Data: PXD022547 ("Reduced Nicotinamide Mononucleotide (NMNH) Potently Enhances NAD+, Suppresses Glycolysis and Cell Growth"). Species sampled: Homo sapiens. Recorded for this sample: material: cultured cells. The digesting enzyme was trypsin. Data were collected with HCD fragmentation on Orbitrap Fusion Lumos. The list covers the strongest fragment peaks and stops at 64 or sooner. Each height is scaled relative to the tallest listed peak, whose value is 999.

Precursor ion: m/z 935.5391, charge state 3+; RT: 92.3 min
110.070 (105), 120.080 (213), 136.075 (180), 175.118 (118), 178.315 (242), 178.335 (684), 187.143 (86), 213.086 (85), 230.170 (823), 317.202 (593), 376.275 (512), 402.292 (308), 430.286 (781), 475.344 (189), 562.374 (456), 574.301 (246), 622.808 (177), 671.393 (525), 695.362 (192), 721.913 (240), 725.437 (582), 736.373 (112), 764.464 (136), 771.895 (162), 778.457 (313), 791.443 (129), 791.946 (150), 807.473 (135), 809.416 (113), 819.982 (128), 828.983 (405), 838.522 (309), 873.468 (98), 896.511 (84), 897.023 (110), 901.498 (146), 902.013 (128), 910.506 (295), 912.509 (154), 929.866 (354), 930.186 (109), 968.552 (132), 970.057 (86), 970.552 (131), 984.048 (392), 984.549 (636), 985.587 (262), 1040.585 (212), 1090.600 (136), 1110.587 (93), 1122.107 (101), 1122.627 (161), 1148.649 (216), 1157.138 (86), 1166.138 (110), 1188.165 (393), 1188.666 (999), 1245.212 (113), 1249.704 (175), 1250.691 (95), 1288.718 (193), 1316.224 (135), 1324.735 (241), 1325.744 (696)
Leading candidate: (tmt)-SIPVNEK(tmt)DTLTYFIYSVK(tmt) (secure)
PTMs: a TMT 6/10/11-plex tag on the N-terminus, a TMT 6/10/11-plex tag on K7 and a TMT 6/10/11-plex tag on K18 | Chemical formula: C123[13C]12H213N24[15N]3O36 | Monoisotopic mass: 2803.5980 Da | Intensity explained: 68% | Cleavages seen: 13 of 17 | Protein: Histone deacetylase complex subunit SAP30 (SAP30, O75446) | Residues: 188-205 | Organism: Homo sapiens | Order not fixed by the main ion series: P3-E6, K7-D8
Peaks accounted for: y16(2+) iso1 = 1188.67, whole tag = 230.17, b2 = 430.29, b13(2+) iso1 = 984.55, b1 = 317.20, y4 = 725.44, b8(2+) = 671.39, y1 = 376.28, y3 = 562.37, b11(2+) = 828.98, y16(2+) = 1188.17, b13(2+) = 984.05, parent-NH3(3+) = 929.87, b10(2+) = 778.46, y5 = 838.52, a2 = 402.29, b12(2+) = 910.51, y6 = 985.59, b8-NH3 = 1324.74, b9(2+) = 721.91, y7 = 1148.65, immonium F = 120.08, b14(2+) = 1040.59, y2 = 475.34, immonium Y = 136.08, y8 = 1249.70, b12-H2O(2+) = 901.50, y12(2+) = 968.55, b12-NH3(2+) = 902.01, b11-H2O(2+) = 819.98, b15(2+) = 1122.11, b16-NH3(2+) = 1157.14